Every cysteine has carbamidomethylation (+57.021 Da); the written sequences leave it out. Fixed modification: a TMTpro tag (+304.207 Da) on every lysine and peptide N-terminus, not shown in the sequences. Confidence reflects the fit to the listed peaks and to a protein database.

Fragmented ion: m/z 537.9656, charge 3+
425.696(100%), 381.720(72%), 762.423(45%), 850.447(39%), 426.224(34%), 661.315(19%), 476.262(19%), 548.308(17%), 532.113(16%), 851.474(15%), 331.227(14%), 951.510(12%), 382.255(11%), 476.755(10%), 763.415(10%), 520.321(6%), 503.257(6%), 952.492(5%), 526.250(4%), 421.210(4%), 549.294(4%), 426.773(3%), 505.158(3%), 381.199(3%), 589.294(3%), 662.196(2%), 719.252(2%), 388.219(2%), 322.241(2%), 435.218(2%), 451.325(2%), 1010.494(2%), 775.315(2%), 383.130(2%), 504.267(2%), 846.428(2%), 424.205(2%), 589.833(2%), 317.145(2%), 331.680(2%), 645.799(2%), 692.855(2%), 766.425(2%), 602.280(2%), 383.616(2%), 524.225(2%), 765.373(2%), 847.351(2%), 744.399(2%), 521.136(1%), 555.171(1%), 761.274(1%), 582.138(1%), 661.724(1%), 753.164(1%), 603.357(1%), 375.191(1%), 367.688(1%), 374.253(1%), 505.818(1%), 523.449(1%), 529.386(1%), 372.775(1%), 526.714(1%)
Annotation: 850.447 y7, 951.510 y8, 476.262 y8²⁺, 548.308 b2, 762.423 b4, 744.399 b4-H2O, 520.321 a2, 763.415 b4 13C
Call: NEITPGNFIFR 90%
Elemental formula: C68[13C]7H115N17[15N]2O20; Monoisotopic mass: 1610.8741 Da; Precursor mass error: +0.5 ppm; Matched intensity: 28%; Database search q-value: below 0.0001; Source protein: Glycine--tRNA ligase (glyQS, A0ABY3WQY6); Species: Streptomyces formicae; Observed mass: 1610.875 Da

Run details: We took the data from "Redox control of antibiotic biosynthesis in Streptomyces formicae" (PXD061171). This one is from Streptomyces formicae. Recorded for this sample: material: whole-cell biomass; medium: SFM agar; time: 5 days growth. For digestion, trypsin was used. Which instrument and fragmentation? Orbitrap Eclipse and CID.